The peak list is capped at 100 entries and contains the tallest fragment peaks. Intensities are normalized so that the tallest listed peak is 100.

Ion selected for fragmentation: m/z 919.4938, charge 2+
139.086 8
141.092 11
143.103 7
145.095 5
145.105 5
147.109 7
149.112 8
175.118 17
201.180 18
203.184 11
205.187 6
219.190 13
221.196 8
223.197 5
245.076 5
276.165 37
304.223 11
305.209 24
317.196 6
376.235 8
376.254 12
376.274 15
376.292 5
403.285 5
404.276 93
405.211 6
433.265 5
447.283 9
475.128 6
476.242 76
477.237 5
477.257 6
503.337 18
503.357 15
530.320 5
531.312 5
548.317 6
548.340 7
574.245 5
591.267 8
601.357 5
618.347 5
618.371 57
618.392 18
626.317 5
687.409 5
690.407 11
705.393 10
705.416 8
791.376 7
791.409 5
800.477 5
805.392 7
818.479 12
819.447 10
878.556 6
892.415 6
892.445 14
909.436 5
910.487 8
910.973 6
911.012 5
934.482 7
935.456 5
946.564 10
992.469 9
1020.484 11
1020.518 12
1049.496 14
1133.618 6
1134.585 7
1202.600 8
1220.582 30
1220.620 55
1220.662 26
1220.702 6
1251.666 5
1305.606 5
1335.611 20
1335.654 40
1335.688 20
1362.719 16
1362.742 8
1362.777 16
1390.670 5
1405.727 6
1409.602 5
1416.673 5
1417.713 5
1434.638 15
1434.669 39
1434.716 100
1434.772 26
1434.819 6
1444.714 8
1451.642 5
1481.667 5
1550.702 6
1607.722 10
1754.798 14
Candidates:
* [iTRAQ8plex]-VVDSLQTSLDAETR - high
Mods: an iTRAQ 8-plex tag on the N-terminus
Elemental formula: C70[13C]7H132N21[15N]O29
Backbone bonds with an ion: 12 of 13
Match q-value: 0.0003
Neutral mass: 1836.973 Da
Order not shown by the fragments: S8-L9
Peak identities: 1434.716 y13, 404.276 b1, 476.242 y4, 618.371 b3, 1220.620 y11, 1335.654 y12, 276.165 y2, 305.209 intact tag, 175.118 y1, 503.357 b2, 892.445 y8, 818.479 b5, 1020.484 y9, 946.564 b6, 1202.600 y11-H2O, 910.487 precursor-H2O^2, 591.267 y5, 705.416 b4, 1362.742 b10, 791.376 y7, 910.973 precursor-NH3^2, 405.211 y3, 1416.673 y13-H2O, 800.477 b5-H2O, 376.292 a1, 687.409 b4-H2O, 574.245 y5-NH3

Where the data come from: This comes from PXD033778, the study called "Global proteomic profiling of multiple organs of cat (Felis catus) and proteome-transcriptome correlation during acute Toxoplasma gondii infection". Material from Felis catus was analysed. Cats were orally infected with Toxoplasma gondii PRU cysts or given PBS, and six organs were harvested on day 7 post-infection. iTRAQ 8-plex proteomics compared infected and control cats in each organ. Sample details: time: 7 days post-infection. The proteins underwent trypsin digestion. Measured on TripleTOF 5600.